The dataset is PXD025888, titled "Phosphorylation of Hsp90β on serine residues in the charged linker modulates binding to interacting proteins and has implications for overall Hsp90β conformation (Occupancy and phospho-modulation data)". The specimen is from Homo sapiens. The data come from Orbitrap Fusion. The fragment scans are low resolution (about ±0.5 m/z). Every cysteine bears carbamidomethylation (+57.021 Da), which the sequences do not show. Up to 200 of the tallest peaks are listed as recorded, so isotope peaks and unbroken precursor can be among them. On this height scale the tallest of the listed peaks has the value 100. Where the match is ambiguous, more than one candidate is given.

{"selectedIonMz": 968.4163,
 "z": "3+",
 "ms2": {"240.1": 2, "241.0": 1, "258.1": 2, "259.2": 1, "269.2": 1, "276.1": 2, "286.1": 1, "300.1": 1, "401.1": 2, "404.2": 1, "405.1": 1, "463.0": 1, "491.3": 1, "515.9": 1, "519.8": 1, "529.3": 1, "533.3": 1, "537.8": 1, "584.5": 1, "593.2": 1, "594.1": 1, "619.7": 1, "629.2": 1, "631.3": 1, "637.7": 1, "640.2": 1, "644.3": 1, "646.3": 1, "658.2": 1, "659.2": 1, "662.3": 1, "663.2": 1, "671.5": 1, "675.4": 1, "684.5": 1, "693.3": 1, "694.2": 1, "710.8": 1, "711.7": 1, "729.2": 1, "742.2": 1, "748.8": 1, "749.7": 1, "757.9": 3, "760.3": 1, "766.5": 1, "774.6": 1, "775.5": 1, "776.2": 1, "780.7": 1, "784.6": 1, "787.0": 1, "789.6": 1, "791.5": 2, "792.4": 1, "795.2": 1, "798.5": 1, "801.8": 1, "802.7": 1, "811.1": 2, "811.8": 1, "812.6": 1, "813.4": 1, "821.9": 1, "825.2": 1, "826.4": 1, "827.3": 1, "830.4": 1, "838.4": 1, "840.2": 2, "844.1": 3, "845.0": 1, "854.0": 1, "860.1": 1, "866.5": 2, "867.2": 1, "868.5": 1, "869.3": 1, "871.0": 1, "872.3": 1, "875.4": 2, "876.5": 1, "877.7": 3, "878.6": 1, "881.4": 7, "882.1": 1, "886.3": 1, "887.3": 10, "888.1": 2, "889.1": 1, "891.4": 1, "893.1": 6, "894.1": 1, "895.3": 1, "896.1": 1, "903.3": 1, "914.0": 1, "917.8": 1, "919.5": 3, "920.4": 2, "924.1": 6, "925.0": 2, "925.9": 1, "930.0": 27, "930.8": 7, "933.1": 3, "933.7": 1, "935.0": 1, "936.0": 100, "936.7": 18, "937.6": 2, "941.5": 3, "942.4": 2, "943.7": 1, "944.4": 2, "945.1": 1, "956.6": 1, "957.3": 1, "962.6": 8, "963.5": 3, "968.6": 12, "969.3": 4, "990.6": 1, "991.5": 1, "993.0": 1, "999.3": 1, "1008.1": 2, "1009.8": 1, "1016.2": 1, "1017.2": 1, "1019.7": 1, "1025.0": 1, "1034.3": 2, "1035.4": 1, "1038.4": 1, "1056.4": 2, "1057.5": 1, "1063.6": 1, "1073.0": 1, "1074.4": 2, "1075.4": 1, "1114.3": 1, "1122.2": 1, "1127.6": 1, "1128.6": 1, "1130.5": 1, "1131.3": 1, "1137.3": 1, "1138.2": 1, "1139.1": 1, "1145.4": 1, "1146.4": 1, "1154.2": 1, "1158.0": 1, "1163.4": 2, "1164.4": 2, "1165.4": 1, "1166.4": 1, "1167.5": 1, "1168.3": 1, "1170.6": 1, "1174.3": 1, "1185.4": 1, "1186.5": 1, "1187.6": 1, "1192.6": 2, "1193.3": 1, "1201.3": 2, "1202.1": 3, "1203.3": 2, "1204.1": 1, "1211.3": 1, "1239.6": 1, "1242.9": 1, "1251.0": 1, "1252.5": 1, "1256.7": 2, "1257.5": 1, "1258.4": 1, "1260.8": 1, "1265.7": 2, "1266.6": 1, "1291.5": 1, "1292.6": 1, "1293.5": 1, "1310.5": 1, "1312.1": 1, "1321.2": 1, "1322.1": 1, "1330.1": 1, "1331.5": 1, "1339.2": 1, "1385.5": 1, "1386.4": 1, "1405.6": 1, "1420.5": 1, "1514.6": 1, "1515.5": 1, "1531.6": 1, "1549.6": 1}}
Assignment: ERDKEVS(+79.97)DDEAEEKEDKEEEKEK
Assignment confidence: almost certain
Other candidates: n/a
Modified residues: phosphorylation on S7
Calculated mass: 2902.2241 Da
Precursor mass error: +1.0 ppm
From protein: Heat shock protein HSP 90-alpha (HSP90AA1, P07900)
Position in protein: 225-247
Protein's organism: Homo sapiens
Residues whose order the peaks leave open: E1-D8, D9-K14, E15-D16, K17-K23
Fragment annotation:
- y7, 919.5
- y9 +ED, 1163.4
- y15++, 933.1
- y15-H2O++, 924.1
- b8-H3PO4, 941.5
- b11-H3PO4, 1256.7
- b13-H3PO4++, 757.9
- b16-H3PO4++, 944.4
- b21-H3PO4++, 1265.7
- b21-H3PO4+++, 844.1
- b22-H3PO4+++, 887.3
- prec-H3PO4+++, 936.0
- prec-H2O+++, 962.6
- y7 isotope, 920.4
- b8-H3PO4 isotope, 942.4
- y9 isotope, 1164.4